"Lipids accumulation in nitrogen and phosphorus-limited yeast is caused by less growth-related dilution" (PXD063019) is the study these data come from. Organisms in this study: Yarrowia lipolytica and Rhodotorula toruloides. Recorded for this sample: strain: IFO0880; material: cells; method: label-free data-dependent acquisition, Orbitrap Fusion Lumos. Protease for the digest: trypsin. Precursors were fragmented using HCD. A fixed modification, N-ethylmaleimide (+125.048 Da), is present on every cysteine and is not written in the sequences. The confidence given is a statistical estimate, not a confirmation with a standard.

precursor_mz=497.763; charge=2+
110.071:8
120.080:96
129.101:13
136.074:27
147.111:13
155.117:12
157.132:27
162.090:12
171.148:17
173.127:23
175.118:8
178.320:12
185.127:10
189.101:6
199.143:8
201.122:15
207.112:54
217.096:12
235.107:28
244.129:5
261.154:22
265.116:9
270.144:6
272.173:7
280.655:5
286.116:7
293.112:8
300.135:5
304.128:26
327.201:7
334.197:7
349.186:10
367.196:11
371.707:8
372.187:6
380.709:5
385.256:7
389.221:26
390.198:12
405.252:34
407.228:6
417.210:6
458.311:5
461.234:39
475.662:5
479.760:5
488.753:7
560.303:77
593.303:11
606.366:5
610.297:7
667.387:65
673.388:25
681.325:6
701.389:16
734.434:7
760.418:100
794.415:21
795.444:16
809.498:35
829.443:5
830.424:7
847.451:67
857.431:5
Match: FSSIVAENK
Match confidence: 0.99
Explained intensity: 57%; Backbone bonds with an ion: 8 of 8; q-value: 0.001
Peak identities: Imm-F = 120.080 | y1-H2O = 129.101 | y1 = 147.111 | SI-CO internal = 173.127 | SI internal = 201.122 | a2 = 207.112 | b2-H2O = 217.096 | b2 = 235.107 | y2-NH3 = 244.129 | y2 = 261.154 | y5++ = 280.655 | b3-H2O = 304.128 | y7-H2O++ = 371.707 | y3-H2O = 372.187 | y7++ = 380.709 | y3 = 390.198 | b4-H2O = 417.210 | y4 = 461.234 | parent-H2O++ = 488.753 | y5 = 560.303 | y6 = 673.388 | y7 = 760.418 | y8-H2O = 829.443 | y8-NH3 = 830.424 | y8 = 847.451
Apparently also in the isolation window: VVQPNALPR [z=2] - y1 = 175.118 | b2 = 199.143 | y2 = 272.173 | b3 = 327.201 | y3 = 385.256 | y6 = 667.387 | y7 = 795.444